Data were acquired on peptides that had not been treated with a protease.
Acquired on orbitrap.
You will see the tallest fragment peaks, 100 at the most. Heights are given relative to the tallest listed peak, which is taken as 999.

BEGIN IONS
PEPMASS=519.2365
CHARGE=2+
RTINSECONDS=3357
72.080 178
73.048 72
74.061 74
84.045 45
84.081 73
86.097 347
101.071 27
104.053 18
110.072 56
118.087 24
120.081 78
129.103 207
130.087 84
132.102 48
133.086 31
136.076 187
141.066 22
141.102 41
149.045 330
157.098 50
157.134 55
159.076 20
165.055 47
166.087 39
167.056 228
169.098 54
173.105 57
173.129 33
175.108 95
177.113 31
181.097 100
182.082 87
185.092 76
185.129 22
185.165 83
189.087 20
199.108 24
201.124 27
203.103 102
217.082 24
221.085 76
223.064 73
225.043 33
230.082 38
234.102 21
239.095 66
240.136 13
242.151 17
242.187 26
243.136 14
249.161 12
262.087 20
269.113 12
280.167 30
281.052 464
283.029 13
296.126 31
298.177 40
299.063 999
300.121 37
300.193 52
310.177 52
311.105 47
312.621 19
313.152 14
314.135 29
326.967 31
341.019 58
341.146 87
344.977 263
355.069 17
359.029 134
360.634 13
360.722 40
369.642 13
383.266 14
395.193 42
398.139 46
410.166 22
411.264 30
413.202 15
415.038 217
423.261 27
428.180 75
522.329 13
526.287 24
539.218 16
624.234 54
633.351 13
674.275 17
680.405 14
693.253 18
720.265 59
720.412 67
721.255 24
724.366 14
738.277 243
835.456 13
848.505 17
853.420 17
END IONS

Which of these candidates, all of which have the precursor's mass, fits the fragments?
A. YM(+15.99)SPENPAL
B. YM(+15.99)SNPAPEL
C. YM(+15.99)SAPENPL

YM(+15.99)SPENPAL, listed as A.

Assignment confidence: high
Interpreted peaks:
y1	132.102
y3	300.193
b2	311.105
b3	398.139
b5	624.234
b6	738.277
y2-H2O	185.129
b6-CH4SO	674.275
b6-H2O	720.265
b6-NH3	721.255
imm E-H2O	84.045
imm L/I	86.097
imm M	104.053
imm Y	136.076